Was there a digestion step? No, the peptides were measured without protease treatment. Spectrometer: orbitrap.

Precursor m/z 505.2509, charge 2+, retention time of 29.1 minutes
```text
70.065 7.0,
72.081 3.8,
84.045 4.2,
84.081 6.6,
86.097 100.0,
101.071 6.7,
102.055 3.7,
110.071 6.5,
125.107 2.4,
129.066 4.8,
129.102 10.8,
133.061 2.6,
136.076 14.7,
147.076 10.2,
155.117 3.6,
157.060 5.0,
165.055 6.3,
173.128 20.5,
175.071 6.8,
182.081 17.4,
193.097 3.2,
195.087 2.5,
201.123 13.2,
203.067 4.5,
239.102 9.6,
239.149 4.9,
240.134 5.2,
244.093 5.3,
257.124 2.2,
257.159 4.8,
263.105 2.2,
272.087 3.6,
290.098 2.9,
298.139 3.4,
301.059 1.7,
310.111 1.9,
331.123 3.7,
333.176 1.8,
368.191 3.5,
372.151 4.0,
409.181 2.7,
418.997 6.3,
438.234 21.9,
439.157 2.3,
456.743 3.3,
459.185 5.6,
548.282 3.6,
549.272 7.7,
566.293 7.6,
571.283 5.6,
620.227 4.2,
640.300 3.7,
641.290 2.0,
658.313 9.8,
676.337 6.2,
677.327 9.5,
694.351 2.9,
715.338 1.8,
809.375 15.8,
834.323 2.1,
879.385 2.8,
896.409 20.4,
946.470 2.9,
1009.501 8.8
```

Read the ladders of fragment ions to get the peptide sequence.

The precursor appears at m/z 505.2509 with charge 2+; its neutral mass is 1008.487 Da.

y ladder as read from the C-terminus, with water plus a proton (19.018) as the base:
y1 182.081: +163.063 = Y
y2 239.102: +57.021 = G
y4 438.234: +199.132 = perhaps A + K (order unknown)
y5 566.293: +128.059 = Q
y6 694.351: +128.058 = Q
y7 809.375: +115.024 = D
y8 896.409: +87.034 = S
MH+ exceeds the last y ion by 113.09, corresponding to L/I

Sequence with mass gaps: LSDQQ[199.132 Da]GY. L stands for leucine or isoleucine, which have the same mass.

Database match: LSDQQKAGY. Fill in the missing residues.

199.132 Da is KA, whose residues add up to 199.132.
Its calculated mass is 1008.488 Da, and the precursor gives 1008.487.

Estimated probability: 99%
Labelled peaks: [(182.081, "y1 +Y"), (239.102, "y2 +G"), (438.234, "y4 +KA"), (566.293, "y5 +Q"), (694.351, "y6 +Q"), (809.375, "y7 +D"), (896.409, "y8 +S"), (201.123, "b2 +LS"), (549.272, "y5-NH3"), (677.327, "y6-NH3"), (879.385, "y8-NH3"), (298.139, "b3-H2O"), (173.128, "a2"), (129.066, "int. AG"), (175.071, "int. SD-CO"), (203.067, "int. SD"), (244.093, "int. DQ"), (257.124, "int. QQ"), (257.159, "int. QK"), (331.123, "int. SDQ"), (372.151, "int. DQQ"), (459.185, "int. SDQQ"), (84.045, "imm(Q-NH3)"), (84.081, "imm(K-NH3)"), (86.097, "imm(L/I)"), (101.071, "imm(Q)"), (136.076, "imm(Y)")]